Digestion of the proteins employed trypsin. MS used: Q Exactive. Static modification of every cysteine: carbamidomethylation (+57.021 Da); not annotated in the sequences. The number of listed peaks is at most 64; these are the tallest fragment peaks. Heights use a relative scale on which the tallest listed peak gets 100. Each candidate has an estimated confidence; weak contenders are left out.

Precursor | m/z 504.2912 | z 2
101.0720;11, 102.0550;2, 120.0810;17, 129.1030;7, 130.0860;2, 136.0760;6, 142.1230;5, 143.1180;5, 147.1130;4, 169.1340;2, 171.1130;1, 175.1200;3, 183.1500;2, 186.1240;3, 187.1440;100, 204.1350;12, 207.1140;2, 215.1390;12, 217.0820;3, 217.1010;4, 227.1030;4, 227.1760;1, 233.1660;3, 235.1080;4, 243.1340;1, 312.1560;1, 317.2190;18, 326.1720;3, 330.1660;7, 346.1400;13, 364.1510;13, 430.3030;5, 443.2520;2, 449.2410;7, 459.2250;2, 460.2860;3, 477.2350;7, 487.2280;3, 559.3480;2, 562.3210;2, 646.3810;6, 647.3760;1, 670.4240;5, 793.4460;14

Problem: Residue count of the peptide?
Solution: The peptide is 9 residues long.

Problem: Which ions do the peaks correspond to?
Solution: 147.1130 y1 +K; 204.1350 y2 +G; 317.2190 y3 +L; 430.3030 y4 +I; 559.3480 y5 +E; 646.3810 y6 +S; 793.4460 y7 +F; 215.1390 b2 +TI; 449.2410 b4 +FS; 129.1030 y1-H2O; 130.0860 y1-NH3; 186.1240 y2-H2O; 187.1440 a2; 143.1180 LG-CO internal; 171.1130 LG internal; 207.1140 FS-CO internal; 217.0820 SE internal; 227.1760 IL internal; 235.1080 FS internal; 243.1340 EI internal; 312.1560 SEI-H2O internal; 330.1660 SEI internal; 346.1400 FSE-H2O internal; 364.1510 FSE internal; 443.2520 SEIL internal; 477.2350 IFSE internal; 102.0550 Imm-E; 120.0810 Imm-F

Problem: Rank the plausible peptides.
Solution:
- TIFSEILGK | 0.99

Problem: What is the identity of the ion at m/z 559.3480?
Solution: That peak, m/z 559.3480, is y5: the last 5 residues (EILGK), charge 1+.

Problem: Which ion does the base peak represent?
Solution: The signal at m/z 187.1440 is annotated a2: the first 2 residues (TI), charge 1+, minus CO.